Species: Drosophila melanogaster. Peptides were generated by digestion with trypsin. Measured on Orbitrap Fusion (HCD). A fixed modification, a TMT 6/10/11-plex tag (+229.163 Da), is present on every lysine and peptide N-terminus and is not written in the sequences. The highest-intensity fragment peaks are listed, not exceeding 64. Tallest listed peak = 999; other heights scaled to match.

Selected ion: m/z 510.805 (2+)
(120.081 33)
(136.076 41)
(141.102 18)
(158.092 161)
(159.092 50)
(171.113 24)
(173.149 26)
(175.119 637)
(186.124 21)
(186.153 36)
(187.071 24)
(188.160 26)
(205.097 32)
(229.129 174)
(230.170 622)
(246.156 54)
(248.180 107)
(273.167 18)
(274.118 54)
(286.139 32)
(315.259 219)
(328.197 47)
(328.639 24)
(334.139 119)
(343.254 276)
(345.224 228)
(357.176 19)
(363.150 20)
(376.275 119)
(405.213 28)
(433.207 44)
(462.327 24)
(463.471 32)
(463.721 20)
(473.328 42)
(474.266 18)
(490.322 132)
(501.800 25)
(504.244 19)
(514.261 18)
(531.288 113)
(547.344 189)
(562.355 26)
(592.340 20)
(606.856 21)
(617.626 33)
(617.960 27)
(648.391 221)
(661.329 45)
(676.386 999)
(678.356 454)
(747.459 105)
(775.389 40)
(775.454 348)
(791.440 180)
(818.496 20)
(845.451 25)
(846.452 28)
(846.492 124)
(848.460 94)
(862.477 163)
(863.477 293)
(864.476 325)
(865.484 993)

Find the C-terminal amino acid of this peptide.
R = arginine.

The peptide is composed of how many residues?
It has 7 residues.

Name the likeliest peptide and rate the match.
IFGEVAR
Certainty: confident
Other candidates: none close

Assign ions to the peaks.
676.39: b4+; 175.12: y1+; 230.17: whole tag; 678.36: y6+; 775.45: b5+; 343.25: b1+; 345.22: y3+; 648.39: a4+; 315.26: a1+; 547.34: b3+; 229.13: y2-NH3+; 158.09: y1-NH3+; 490.32: b2+; 846.49: b6+; 334.14: internal FGE; 531.29: y5+; 747.46: a5+; 246.16: y2+; 328.20: y3-NH3+; 661.33: y6-NH3+; 433.21: internal FGEV; 120.08: Imm-F; 205.10: internal FG; 286.14: internal GEV; 501.80: precursor-H2O++; 187.07: internal GE; 462.33: a2+; 171.11: internal VA; 818.50: a6+; 357.18: internal GEVA; 474.27: y4+; 514.26: y5-NH3+

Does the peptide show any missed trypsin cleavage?
The peptide contains none.

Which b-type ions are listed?
b1, b2, b3, b4, b5 and b6.

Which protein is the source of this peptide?
Small ribosomal subunit protein mS33 (mRpS33, Q9VEV5), residues 26 to 32.

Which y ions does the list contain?
y1, y2, y3, y4, y5 and y6.